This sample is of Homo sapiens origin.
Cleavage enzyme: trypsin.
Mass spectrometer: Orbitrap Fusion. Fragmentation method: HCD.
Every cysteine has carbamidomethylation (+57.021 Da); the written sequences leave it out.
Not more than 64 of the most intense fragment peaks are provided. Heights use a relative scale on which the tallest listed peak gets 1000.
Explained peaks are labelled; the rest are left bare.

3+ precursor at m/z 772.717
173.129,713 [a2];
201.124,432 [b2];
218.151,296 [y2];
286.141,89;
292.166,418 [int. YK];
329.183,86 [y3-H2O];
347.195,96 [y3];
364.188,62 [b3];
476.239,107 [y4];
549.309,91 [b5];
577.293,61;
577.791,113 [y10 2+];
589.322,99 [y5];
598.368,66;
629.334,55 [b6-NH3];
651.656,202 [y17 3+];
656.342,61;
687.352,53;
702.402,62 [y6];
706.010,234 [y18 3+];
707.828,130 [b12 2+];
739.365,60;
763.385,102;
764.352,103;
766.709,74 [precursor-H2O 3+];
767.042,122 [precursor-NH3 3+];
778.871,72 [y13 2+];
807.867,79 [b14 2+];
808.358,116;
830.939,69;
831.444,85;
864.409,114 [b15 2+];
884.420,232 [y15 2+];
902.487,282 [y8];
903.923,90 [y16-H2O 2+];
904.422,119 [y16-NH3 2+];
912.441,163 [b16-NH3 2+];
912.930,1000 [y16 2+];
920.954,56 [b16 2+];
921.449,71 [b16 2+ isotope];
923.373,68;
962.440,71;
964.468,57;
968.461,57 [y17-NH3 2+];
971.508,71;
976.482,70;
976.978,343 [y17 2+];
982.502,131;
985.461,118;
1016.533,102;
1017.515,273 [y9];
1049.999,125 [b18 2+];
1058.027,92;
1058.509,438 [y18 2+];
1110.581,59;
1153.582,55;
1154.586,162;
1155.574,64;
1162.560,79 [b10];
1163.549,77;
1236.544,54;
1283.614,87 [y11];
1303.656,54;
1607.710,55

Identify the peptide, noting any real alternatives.
TVYKGPNCIEHN[Deamidated]EALLEEAK - 98%